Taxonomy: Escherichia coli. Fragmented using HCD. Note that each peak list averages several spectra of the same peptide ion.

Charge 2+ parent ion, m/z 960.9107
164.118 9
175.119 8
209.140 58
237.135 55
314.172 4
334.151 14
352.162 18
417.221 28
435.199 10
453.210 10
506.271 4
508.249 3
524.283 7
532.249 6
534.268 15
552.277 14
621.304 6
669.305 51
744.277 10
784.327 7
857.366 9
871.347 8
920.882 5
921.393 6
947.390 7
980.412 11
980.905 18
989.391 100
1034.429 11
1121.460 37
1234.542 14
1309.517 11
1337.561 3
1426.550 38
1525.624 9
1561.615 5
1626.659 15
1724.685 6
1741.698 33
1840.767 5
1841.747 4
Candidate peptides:
#1 HVDTVC[Dioxidation]ISSYDHDNQR: 99%
Mods: dioxidation on C6 | Molecular formula: C77H117N25O31S | Bond coverage: 13 of 15 | From protein: Xanthine-guanine phosphoribosyltransferase (gpt, P0A9M5) | Protein's organism: Escherichia coli | Residues the ladder does not order: H1-V2, N14-Q15
Peak annotations:
y1 175.119
y3 417.221
y4 532.249
y5 669.305
y6 784.327
y7 947.390
y8 1034.429
y9 1121.460
y10 1234.542
b2 237.135
b3 352.162
b4 453.210
b5 552.277
b3-H2O 334.151
b4-H2O 435.199
b5-H2O 534.268
a2 209.140
a5 524.283